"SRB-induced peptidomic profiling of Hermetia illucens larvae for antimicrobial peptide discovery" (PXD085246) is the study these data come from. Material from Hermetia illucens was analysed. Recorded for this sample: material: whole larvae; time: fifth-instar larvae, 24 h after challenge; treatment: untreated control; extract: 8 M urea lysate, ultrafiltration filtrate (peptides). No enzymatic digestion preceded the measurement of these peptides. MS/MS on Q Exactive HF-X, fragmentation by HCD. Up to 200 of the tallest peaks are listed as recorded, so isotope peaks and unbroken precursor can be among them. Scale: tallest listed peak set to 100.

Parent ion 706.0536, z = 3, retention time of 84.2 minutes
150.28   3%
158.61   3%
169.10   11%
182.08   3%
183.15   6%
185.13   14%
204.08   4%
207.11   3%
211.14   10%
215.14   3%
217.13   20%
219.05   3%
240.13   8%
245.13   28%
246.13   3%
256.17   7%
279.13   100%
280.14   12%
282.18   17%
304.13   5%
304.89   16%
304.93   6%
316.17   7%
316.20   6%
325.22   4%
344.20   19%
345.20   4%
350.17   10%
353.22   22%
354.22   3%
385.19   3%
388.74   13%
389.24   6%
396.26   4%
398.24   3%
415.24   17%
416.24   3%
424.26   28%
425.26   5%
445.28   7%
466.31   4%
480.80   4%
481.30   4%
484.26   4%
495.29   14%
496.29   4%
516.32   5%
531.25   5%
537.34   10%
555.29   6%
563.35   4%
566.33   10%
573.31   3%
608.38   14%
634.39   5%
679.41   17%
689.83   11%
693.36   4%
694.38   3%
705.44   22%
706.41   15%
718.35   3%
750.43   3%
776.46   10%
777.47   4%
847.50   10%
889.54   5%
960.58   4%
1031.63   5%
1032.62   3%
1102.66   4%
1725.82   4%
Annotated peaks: y_1 +Y (182.08); y_2 +P (279.13); y_3 +A (350.17); y_6 +PFV (693.36); b_2 +LA (185.13); b_3 +A (256.17); b_4 +P (353.22); b_5 +L (466.31); b_6 +A (537.34); b_7 +A (608.38); b_8 +A (679.41); b_9 +P (776.46); b_10 +I (889.54); b_11 +A (960.58); b_12 +A (1031.63); b_13 +A (1102.66); a_4 (325.22); AAP internal (240.13); APL internal (282.18); APF internal (316.17); PFV internal (344.20); APFV internal (415.24); PLAAA internal (424.26); y_2 isotope (280.14); PFV internal isotope (345.20); b_4 isotope (354.22); APFV internal isotope (416.24); PLAAA internal isotope (425.26)
Sequence: LAAPLAAAPIAAAYSAPFVAPY
Confidence in the match: firm, 99%
Other possibilities: -
Modified residues: none
Elemental formula: C103H154N22O26
Theoretical neutral mass: 2115.1405 Da
Precursor mass error: -0.7 ppm
Cleavages seen: 16 of 21
Neutral mass: 2115.139 Da